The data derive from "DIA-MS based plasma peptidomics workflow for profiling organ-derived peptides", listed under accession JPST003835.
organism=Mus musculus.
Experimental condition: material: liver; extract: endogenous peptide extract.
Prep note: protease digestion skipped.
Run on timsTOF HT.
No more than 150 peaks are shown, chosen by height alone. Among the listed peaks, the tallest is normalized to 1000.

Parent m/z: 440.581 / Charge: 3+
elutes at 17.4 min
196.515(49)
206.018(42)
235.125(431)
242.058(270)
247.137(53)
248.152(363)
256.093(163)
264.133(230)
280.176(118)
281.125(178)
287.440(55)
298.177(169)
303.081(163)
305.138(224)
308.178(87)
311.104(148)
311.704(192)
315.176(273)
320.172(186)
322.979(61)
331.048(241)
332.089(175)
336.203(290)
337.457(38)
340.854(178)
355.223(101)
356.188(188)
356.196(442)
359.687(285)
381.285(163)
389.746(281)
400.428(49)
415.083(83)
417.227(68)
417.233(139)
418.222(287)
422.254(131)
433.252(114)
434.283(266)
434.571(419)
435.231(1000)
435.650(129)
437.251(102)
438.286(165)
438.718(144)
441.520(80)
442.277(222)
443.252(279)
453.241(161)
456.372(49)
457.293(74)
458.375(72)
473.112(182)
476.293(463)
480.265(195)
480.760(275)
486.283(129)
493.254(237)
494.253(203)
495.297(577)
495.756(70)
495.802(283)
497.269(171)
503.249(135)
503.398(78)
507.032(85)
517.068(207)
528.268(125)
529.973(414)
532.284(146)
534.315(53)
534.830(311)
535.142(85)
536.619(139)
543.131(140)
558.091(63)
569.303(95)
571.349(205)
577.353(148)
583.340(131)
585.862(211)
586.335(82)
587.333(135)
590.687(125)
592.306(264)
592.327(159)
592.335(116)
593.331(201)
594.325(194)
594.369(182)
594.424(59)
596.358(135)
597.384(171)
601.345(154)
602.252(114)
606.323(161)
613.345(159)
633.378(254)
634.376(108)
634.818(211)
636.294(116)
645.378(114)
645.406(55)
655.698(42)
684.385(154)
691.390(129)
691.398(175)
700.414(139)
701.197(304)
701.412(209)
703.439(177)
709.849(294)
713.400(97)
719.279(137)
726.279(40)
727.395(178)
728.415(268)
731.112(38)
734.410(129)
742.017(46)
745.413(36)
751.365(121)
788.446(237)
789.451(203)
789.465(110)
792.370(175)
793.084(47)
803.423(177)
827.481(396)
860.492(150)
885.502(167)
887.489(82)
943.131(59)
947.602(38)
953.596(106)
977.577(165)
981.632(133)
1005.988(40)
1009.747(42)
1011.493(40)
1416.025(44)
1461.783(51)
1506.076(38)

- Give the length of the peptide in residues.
  Length: 12 residues.

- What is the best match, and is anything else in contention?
  HPSLPPVVHTVH [0.99]

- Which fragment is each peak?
  315.176: b(6)^2; 356.196: y(3); 417.227: b(4)-H2O; 434.571: prec-H2O^3; 435.231: b(4); 443.252: y(8)^2; 493.254: y(4); 532.284: b(5); 534.315: y(10)-H2O^2; 592.327: y(5); 691.390: y(6); 700.414: a(7); 728.415: b(7); 788.446: y(7); 789.451: y(7) iso1; 827.481: b(8); 885.502: y(8)

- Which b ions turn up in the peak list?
  b4, b5, b6, b7 and b8.

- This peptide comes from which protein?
  Liver carboxylesterase 1 (Ces1, Q8VCC2), residues 19 to 30.